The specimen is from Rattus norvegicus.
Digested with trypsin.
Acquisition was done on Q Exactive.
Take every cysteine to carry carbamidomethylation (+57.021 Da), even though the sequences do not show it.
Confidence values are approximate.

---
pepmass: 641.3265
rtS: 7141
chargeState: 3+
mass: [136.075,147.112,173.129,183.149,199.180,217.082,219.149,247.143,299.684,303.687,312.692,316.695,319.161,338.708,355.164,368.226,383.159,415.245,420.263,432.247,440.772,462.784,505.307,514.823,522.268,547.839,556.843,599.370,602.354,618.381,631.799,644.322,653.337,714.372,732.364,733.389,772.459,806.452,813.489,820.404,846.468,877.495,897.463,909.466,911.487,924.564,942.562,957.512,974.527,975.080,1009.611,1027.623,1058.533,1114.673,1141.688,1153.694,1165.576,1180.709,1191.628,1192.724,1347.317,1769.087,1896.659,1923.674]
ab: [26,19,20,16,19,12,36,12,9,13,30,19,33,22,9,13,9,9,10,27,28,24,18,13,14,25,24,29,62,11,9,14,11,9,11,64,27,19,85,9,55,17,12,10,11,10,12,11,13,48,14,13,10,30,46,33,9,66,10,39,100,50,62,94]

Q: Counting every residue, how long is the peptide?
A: It contains 19 residues.

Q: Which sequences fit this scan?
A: FVGGSGQVSEQIMGLLGDK 99%

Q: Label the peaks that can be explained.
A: y1 (147.112), a2 (219.149), b2 (247.143), y3 (319.161), y4 (432.247), y6 (602.354), b8 (732.364), y7 (733.389), y8 (846.468), y9-NH3 (957.512), y9 (974.527)

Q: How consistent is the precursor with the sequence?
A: Error -2.0 ppm vs. calculated m/z 641.3278.